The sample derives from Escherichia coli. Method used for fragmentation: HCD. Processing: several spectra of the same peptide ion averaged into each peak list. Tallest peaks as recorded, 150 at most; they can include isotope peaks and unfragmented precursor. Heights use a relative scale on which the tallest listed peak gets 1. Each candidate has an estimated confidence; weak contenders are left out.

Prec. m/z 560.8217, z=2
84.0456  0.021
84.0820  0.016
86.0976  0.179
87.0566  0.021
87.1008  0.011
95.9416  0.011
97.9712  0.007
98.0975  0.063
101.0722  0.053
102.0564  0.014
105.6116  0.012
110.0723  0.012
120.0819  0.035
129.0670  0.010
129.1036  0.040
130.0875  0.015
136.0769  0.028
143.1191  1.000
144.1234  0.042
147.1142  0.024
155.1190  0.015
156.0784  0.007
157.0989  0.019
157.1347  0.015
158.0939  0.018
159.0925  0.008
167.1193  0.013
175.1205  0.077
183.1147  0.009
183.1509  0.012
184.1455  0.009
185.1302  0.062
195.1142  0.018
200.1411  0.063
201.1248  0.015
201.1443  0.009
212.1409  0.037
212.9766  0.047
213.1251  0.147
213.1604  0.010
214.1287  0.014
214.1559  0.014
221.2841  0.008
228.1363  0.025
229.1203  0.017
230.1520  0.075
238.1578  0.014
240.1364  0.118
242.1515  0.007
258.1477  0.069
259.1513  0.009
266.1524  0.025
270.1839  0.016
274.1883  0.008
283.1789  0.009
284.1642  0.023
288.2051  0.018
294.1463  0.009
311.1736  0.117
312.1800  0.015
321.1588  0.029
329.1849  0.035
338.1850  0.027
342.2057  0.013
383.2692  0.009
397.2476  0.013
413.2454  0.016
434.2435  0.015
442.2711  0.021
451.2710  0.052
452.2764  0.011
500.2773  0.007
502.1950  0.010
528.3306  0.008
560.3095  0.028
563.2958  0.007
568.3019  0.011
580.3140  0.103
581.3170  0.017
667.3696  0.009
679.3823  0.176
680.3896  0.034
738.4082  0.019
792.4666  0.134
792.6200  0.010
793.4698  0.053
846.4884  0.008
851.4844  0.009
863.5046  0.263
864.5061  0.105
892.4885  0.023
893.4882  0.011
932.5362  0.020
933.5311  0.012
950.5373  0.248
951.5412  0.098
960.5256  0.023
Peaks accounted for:
mz,ion
175.1205,y1
338.1850,y2
451.2710,y3
580.3140,y4
679.3823,y5
792.4666,y6
863.5046,y7
950.5373,y8
258.1477,b2
329.1849,b3
442.2711,b4
158.0939,y1-NH3
321.1588,y2-NH3
434.2435,y3-NH3
846.4884,y7-NH3
932.5362,y8-H2O
240.1364,b2-H2O
311.1736,b3-H2O
143.1191,a1
230.1520,a2
157.1347,int(AL-CO)
185.1302,int(AL)
201.1248,int(VE-CO)
213.1604,int(LV)
229.1203,int(VE)
342.2057,int(LVE)
413.2454,int(ALVE)
84.0456,imm E-H2O
86.0976,imm L/I
102.0564,imm E
136.0769,imm Y
87.1008,imm L/I 13C
144.1234,a1 13C
259.1513,b2 13C
312.1800,b3-H2O 13C
452.2764,y3 13C
581.3170,y4 13C
680.3896,y5 13C
793.4698,y6 13C
864.5061,y7 13C
933.5311,y8-H2O 13C
951.5412,y8 13C
Matches:
  [+57.0215]-LSALVEIYR 0.99
Chemical formula: C51H85N13O15 | Calculated monoisotopic mass: 1119.6288 Da | Matched intensity: 75% | Bonds covered: 8 of 8 | Source protein: DNA-directed RNA polymerase subunit beta (rpoB, P0A8V2) | Residues: 360-368 | Species: Escherichia coli